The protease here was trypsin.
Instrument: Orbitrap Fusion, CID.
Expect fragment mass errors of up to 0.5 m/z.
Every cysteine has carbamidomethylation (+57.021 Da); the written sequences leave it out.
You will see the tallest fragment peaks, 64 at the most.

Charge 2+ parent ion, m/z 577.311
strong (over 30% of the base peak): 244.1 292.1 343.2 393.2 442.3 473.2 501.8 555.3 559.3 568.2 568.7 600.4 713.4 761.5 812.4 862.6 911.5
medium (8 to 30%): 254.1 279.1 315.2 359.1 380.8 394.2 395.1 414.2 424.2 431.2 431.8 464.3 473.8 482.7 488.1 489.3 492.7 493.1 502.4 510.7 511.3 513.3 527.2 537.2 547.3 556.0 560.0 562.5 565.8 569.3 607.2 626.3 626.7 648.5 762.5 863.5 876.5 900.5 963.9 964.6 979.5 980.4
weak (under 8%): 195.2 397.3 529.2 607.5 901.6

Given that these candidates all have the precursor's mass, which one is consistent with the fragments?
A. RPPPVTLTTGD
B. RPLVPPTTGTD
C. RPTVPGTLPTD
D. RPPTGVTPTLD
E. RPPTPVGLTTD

Answer: A (RPPPVTLTTGD). Matching the b and y ions to the spectrum gives 14 for A, 9 for B, 3 for C, 3 for D and 4 for E.

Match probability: 0.99
Peak assignments: 292.1 y3; 393.2 y4; 607.2 y6; 900.5 y9; 254.1 b2; 547.3 b5; 648.5 b6; 761.5 b7; 862.6 b8; 979.5 y10-H2O; 431.2 b4-NH3; 529.2 b5-H2O; 568.7 parent-H2O²⁺; 394.2 y4 isotope; 762.5 b7 isotope; 863.5 b8 isotope; 901.6 y9 isotope